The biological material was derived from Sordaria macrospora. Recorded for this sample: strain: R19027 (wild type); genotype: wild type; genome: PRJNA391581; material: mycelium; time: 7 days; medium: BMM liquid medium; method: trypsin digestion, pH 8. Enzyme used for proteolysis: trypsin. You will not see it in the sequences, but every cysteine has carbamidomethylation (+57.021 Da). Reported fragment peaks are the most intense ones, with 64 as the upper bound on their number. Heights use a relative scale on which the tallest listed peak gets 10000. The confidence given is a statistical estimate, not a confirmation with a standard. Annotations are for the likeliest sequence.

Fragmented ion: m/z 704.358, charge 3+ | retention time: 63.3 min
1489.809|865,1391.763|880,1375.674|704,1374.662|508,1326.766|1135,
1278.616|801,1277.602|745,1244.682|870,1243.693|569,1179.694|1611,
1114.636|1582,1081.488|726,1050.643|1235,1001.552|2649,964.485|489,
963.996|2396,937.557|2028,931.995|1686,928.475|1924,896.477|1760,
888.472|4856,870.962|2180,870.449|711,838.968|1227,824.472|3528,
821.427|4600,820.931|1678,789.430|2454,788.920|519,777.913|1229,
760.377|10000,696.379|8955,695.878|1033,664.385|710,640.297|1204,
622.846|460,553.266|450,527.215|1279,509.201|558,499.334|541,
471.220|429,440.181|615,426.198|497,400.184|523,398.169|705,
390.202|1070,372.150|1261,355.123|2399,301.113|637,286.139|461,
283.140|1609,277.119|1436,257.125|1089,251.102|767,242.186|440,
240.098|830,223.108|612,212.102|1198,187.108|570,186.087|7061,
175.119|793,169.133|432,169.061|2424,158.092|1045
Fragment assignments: 175.119 -> y1, 760.377 -> y6, 888.472 -> y7, 1001.552 -> y8, 1114.636 -> y9, 1243.693 -> y10, 695.878 -> y11 2+, 820.931 -> y13 2+, 186.087 -> b2, 257.125 -> b3, 372.150 -> b4, 471.220 -> b5, 696.379 -> y6-CH4SO, 824.472 -> y7-CH4SO, 937.557 -> y8-CH4SO, 1050.643 -> y9-CH4SO, 1489.809 -> y12-CH4SO, 169.061 -> b2-NH3, 240.098 -> b3-NH3, 355.123 -> b4-NH3, 158.092 -> a2, 286.139 -> internal-ADV, 301.113 -> internal-NAD, 390.202 -> internal-FEL, 398.169 -> internal-SYF, 400.184 -> internal-NADV, 440.181 -> internal-YFE, 527.215 -> internal-SYFE, 553.266 -> internal-YFEL
Rank 1: ANADVSYFELLKPNM(+15.99)INR
Assignment confidence: 0.99
Theoretical neutral mass: 2110.0517 Da | Intensity explained: 61% | Bonds covered: 11 of 17 | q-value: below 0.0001 | Protein: Major facilitator superfamily (MFS) profile domain-containing protein (SMACR_03597, A0A8S9A611) | Protein's organism: Sordaria macrospora | Neutral mass: 2110.052 Da